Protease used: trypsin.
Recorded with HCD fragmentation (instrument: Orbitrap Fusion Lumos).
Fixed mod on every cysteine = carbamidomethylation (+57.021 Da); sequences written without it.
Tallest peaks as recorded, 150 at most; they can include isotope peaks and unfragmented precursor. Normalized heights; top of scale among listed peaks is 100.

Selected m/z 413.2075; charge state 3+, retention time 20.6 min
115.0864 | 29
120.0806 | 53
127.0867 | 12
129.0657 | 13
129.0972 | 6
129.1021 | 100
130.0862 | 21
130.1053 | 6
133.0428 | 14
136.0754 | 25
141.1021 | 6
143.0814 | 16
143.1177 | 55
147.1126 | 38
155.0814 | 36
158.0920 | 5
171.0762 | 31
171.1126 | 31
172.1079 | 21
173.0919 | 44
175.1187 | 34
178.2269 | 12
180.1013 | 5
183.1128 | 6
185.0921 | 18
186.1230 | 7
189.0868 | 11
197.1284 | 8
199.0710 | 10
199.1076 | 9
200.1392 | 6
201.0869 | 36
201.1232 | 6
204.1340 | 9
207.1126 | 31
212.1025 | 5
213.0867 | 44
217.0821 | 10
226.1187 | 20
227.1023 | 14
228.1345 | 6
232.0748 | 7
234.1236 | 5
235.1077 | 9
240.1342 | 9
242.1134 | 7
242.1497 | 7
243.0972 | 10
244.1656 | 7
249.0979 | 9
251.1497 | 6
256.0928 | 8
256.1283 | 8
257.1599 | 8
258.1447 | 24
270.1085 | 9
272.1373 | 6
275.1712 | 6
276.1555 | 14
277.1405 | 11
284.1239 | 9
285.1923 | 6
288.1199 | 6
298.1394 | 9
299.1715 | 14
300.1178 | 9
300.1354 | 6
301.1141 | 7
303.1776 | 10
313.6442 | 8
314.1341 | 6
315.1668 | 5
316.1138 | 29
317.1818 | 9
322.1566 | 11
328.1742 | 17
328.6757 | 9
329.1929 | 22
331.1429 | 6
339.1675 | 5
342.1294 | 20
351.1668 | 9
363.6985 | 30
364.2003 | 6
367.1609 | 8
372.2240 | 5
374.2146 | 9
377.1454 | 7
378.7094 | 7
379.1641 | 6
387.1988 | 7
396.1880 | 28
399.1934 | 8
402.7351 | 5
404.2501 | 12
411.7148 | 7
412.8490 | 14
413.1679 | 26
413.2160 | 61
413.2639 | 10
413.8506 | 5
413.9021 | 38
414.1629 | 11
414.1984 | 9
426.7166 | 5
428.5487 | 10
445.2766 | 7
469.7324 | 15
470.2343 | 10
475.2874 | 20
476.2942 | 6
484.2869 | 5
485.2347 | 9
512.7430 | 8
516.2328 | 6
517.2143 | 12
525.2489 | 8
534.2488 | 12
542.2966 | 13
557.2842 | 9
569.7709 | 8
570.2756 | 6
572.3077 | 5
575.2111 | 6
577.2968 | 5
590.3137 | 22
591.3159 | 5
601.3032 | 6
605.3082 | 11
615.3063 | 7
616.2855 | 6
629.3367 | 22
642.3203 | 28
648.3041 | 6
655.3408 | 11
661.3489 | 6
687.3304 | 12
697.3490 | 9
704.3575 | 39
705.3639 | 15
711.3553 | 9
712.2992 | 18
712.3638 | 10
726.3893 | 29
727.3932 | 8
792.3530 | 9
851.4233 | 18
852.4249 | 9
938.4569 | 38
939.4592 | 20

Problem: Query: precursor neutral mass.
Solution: 1236.601 Da = 3 × (m/z − 1.00728).

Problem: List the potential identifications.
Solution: VAESFNDAKEK
P(correct): 99%

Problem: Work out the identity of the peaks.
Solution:
| m/z | ion |
|---|---|
| 120.08 | imm. F |
| 129.10 | y1-H2O |
| 130.09 | y1-NH3 |
| 130.11 | y1-H2O 13C |
| 143.12 | a2 |
| 147.11 | y1 |
| 171.11 | b2 |
| 258.14 | y2-H2O |
| 270.11 | int(AES-H2O) |
| 276.16 | y2 |
| 288.12 | int(AES) |
| 301.11 | int(NDA) |
| 315.17 | int(DAK) |
| 377.15 | int(FND) |
| 404.25 | y3 |
| 469.73 | y8 2+ |
| 470.23 | y8 2+ 13C |
| 475.29 | y4 |
| 476.29 | y4 13C |
| 525.25 | y9-H2O 2+ |
| 569.77 | y10 2+ |
| 570.28 | y10 2+ 13C |
| 572.31 | y5-H2O |
| 590.31 | y5 |
| 591.32 | y5 13C |
| 648.30 | b6 |
| 687.33 | y6-NH3 |
| 704.36 | y6 |
| 705.36 | y6 13C |
| 851.42 | y7 |
| 852.42 | y7 13C |
| 938.46 | y8 |
| 939.46 | y8 13C |

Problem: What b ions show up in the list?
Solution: b2 and b6.

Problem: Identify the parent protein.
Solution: Phenylalanine-4-hydroxylase (PAH, P00439), residues 388 to 398.

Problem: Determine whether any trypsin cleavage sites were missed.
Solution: No cut occurred after K9, so the count is 1.

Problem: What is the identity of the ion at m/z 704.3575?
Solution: The ion y6 accounts for m/z 704.3575: the last 6 residues (NDAKEK), charge 1+.